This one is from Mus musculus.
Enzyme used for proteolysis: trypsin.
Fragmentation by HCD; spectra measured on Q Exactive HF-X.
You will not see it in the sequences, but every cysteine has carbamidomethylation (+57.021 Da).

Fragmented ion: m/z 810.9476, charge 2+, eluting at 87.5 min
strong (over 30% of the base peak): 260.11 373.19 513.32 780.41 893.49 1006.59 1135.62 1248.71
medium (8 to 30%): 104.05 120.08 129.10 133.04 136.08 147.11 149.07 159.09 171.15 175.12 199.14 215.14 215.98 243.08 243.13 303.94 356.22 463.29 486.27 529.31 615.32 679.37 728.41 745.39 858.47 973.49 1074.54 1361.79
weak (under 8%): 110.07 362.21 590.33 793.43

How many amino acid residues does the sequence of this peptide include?
Length: 14 residues.

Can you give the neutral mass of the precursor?
1619.881 Da, i.e. (m/z − 1.00728) × 2.

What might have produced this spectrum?
  MQLLEIITTDKTSK (confidence 0.99)

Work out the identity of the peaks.
imm. M	104.05
y(1)-H2O	129.10
y(1)	147.11
internal IT	215.14
b(2)-NH3	243.08
internal LE	243.13
b(2)	260.11
internal LLE	356.22
b(3)	373.19
y(4)	463.29
b(4)	486.27
b(5)	615.32
y(6)	679.37
b(6)	728.41
y(7)	780.41
y(8)	893.49
y(9)	1006.59
y(10)	1135.62
y(11)	1248.71
y(12)	1361.79
Further peaks fit a co-eluting peptide: VVYWTDISEPSIGR [z=2] - y(1) 175.12, b(2) 199.14, b(3) 362.21, y(5) 529.31, y(7) 745.39, y(8) 858.47, y(10) 1074.54